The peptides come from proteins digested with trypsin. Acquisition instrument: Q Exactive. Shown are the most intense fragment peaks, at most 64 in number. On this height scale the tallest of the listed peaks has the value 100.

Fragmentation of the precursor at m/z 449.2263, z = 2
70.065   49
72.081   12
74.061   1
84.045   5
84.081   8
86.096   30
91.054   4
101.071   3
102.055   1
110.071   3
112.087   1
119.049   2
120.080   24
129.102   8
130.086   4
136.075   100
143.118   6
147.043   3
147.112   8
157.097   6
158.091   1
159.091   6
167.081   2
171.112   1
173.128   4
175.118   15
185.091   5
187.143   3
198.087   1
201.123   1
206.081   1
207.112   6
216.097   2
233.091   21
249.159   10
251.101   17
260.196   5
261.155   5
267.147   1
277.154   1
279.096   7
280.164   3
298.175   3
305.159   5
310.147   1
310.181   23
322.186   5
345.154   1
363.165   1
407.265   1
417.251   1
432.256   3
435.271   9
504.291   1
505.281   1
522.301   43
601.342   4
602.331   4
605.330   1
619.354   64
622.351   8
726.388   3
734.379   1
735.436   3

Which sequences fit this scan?
YDPSLFR
Confidence in the match: near certain

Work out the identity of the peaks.
70.065 is imm. P, 86.096 is imm. L/I, 112.087 is imm. R-NH3, 120.080 is imm. F, 136.075 is imm. Y, 157.097 is int PS-CO, 158.091 is y_1-NH3, 167.081 is int PS-H2O, 173.128 is int SL-CO, 175.118 is y_1, 185.091 is int PS, 201.123 is int SL, 251.101 is a_2, 279.096 is b_2, 280.164 is int PSL-H2O, 298.175 is int PSL, 305.159 is y_2-NH3, 310.181 is y_5 2+, 322.186 is y_2, 435.271 is y_3, 504.291 is y_4-H2O, 522.301 is y_4, 601.342 is y_5-H2O, 602.331 is y_5-NH3, 619.354 is y_5, 734.379 is y_6

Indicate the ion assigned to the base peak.
The ion observed at m/z 136.075 is imm. Y. It represents the immonium ion of tyrosine.

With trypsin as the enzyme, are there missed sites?
Count: 0.